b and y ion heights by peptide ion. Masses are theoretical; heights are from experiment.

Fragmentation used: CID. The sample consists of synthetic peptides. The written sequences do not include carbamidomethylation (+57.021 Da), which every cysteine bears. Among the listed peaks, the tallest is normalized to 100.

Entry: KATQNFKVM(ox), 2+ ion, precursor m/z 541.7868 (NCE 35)
166.05 <27.4> y1
200.14 <13.7> b2
265.12 <51.0> y2
301.19 <5.9> b3
391.70 <2.0> y6^2+
393.22 <27.4> y3
409.73 <5.9> b7^2+
429.25 <3.9> b4
442.22 <9.8> y7^2+
459.26 <100.0> b8^2+
477.74 <5.9> y8^2+
654.33 <35.3> y5
690.36 <25.5> b6
782.39 <11.8> y6
818.45 <60.8> b7
883.43 <45.1> y7
917.52 <52.9> b8
954.47 <49.0> y8

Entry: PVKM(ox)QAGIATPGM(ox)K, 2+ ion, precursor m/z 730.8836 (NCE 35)
325.22 <12.5> b3
448.22 <100.0> y4
472.26 <6.2> b4
549.27 <37.5> y5
600.32 <50.0> b5
620.31 <37.5> y6
632.82 <75.0> y12^2+
657.83 <18.8> b13^2+
671.35 <25.0> b6
682.36 <18.8> y13^2+
790.41 <37.5> y8
841.46 <37.5> b8
861.45 <31.2> y9
912.50 <37.5> b9
989.51 <18.8> y10
1013.54 <93.8> b10
1136.54 <37.5> y11

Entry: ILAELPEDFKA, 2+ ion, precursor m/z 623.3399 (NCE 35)
218.15 <8.0> y2
227.18 <29.0> b2
298.21 <7.0> b3
365.22 <9.0> y3
410.22 <2.0> y7^2+
427.26 <28.0> b4
480.25 <6.0> y4
510.26 <10.0> y9^2+
540.34 <58.0> b5
566.80 <5.0> y10^2+
578.82 <23.0> b10^2+
609.29 <3.0> y5
637.39 <1.0> b6
706.34 <100.0> y6
766.43 <4.0> b7
819.42 <30.0> y7
881.46 <10.0> b8
948.47 <21.0> y8
1019.50 <89.0> y9
1028.53 <21.0> b9
1132.59 <7.0> y10

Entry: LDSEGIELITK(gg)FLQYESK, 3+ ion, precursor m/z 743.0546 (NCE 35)
229.12 <12.0> b2
234.14 <5.0> y2
316.15 <4.0> b3
363.19 <4.0> y3
384.20 <1.0> y6^2+
445.19 <5.0> b4
457.73 <1.0> y7^2+
502.21 <3.0> b5
526.25 <23.0> y4
578.80 <9.0> y8^2+
615.30 <6.0> b6
629.33 <34.0> y9^2+
654.31 <26.0> y5
657.35 <5.0> b11^2+
685.87 <11.0> y10^2+
730.89 <3.0> b12^2+
767.39 <20.0> y6
787.43 <2.0> b13^2+
806.93 <25.0> y12^2+
851.46 <5.0> b14^2+
857.43 <8.0> b8
863.47 <19.0> y13^2+
891.99 <64.0> y14^2+
914.46 <23.0> y7
932.99 <2.0> b15^2+
956.51 <30.0> y15^2+
970.51 <7.0> b9
997.51 <2.0> b16^2+
1000.02 <100.0> y16^2+
1041.03 <2.0> b17^2+
1057.54 <19.0> y17^2+
1071.56 <3.0> b10
1156.60 <3.0> y8
1257.65 <7.0> y9
1370.73 <1.0> y10

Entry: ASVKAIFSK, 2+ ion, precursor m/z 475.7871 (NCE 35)
147.11 <11.1> y1
159.08 <7.4> b2
234.14 <25.9> y2
258.14 <3.7> b3
347.22 <18.5> y6^2+
359.22 <3.7> b7^2+
381.21 <33.3> y3
386.24 <7.4> b4
396.75 <66.7> y7^2+
402.73 <3.7> b8^2+
440.27 <70.4> y8^2+
457.28 <22.2> b5
494.30 <22.2> y4
565.33 <100.0> y5
570.36 <25.9> b6
693.43 <62.9> y6
717.43 <29.6> b7
792.50 <22.2> y7
804.46 <29.6> b8

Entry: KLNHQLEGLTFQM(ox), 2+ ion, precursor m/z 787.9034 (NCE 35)
294.11 <11.0> y2
356.23 <1.0> b3
441.18 <15.0> y3
493.29 <10.0> b4
517.29 <2.0> b9^2+
542.23 <22.0> y4
567.82 <8.0> b10^2+
621.35 <10.0> b5
641.35 <12.0> b11^2+
655.31 <4.0> y5
705.38 <100.0> b12^2+
712.33 <20.0> y6
723.86 <4.0> y12^2+
734.43 <22.0> b6
841.38 <12.0> y7
863.47 <37.0> b7
920.49 <7.0> b8
954.46 <10.0> y8
1033.58 <65.0> b9
1082.52 <6.0> y9
1134.63 <32.0> b10
1219.58 <5.0> y10
1281.69 <32.0> b11
1333.62 <3.0> y11
1409.75 <7.0> b12

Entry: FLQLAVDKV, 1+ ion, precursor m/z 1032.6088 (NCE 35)
361.21 <6.0> y3
389.22 <46.0> b3
460.28 <34.0> y4
502.30 <25.0> b4
531.31 <31.0> y5
573.34 <99.0> b5
644.40 <43.0> y6
672.41 <100.0> b6
772.46 <14.0> y7
787.43 <58.0> b7
885.54 <4.0> y8
915.53 <27.0> b8

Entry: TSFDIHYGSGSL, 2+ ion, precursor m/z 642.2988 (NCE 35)
189.09 <5.0> b2
219.13 <6.0> y2
276.16 <4.0> y3
336.16 <2.0> b3
363.19 <4.0> y4
417.21 <2.0> y8^2+
420.21 <6.0> y5
432.70 <1.0> b7^2+
451.18 <18.0> b4
474.72 <2.0> y9^2+
504.72 <2.0> b9^2+
533.24 <6.0> b10^2+
548.26 <100.0> y10^2+
564.27 <18.0> b5
576.75 <42.0> b11^2+
583.27 <32.0> y6
591.77 <14.0> y11^2+
701.33 <25.0> b6
720.33 <59.0> y7
833.42 <37.0> y8
864.39 <14.0> b7
921.41 <16.0> b8
948.44 <53.0> y9
1008.44 <15.0> b9
1065.46 <17.0> b10
1095.51 <76.0> y10
1152.50 <11.0> b11
1182.54 <4.0> y11